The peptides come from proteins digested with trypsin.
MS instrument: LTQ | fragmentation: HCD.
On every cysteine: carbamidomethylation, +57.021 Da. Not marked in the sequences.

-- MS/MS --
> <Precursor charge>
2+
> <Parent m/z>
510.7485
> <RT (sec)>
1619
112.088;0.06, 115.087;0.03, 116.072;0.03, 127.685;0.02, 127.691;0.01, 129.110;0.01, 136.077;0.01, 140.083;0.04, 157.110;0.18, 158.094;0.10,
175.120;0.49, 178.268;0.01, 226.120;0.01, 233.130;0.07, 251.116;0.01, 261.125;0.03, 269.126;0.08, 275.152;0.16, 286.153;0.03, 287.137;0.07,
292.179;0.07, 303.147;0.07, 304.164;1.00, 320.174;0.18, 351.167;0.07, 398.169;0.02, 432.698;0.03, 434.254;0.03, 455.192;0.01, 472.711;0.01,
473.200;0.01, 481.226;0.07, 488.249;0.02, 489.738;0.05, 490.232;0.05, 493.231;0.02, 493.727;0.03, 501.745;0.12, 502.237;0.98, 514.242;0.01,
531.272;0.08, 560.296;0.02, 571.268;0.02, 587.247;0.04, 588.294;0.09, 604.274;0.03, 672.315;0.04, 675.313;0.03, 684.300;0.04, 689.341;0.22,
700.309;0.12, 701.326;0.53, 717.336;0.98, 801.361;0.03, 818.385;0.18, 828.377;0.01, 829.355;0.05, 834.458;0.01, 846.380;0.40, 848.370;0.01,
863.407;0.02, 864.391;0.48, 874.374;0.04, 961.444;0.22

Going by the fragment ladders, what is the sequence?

Neutral mass 1019.482 Da (precursor m/z 510.7485, 2+).

Stepping through the y ions from the C-terminus, beginning from water plus a proton (19.018):
y1 175.120: +156.102 = R
y2 304.164: +129.044 = E
y? 490.232: +186.068 = a gap (could be W, or A + D, or E + G, in either order)
y? 604.274: +114.042 = N
y? 701.326: +97.052 = P
y? 864.391: +163.065 = Y
Gap between the last y ion and the whole peptide (MH+): 156.10 = R

b fragments, read from the N-terminus, starting with one proton (1.007):
b2 320.174: +319.167 = a gap (could be R + Y, in either order)
b4 531.272: +211.098 = a gap (could be N + P, in either order)
b5 588.294: +57.022 = G
b6 717.336: +129.042 = E
b7 846.380: +129.044 = E
Last b -> MH+ - H2O (whole peptide): 156.10 = R

Assigned peptide RYPNGEER, theoretical mass 1019.478 Da.

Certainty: confident
Matched peaks: 112.088 immonium R-NH3, 136.077 immonium Y, 157.110 y(1)-H2O, 158.094 y(1)-NH3, 175.120 y(1), 233.130 int. YP-CO, 261.125 int. YP, 269.126 int. PNG, 286.153 y(2)-H2O, 287.137 y(2)-NH3, 292.179 a(2), 303.147 b(2)-NH3, 304.164 y(2), 320.174 b(2), 351.167 y(6)^2+, 398.169 int. PNGE, 432.698 y(7)^2+, 473.200 y(4)-NH3, 490.232 y(4), 501.745 precursor-H2O^2+, 502.237 precursor-NH3^2+, 514.242 b(4)-NH3, 531.272 b(4), 560.296 a(5), 571.268 b(5)-NH3, 587.247 y(5)-NH3, 588.294 b(5), 604.274 y(5), 684.300 y(6)-NH3, 689.341 a(6), 700.309 b(6)-NH3, 701.326 y(6), 717.336 b(6), 818.385 a(7), 828.377 b(7)-H2O, 829.355 b(7)-NH3, 846.380 b(7), 864.391 y(7)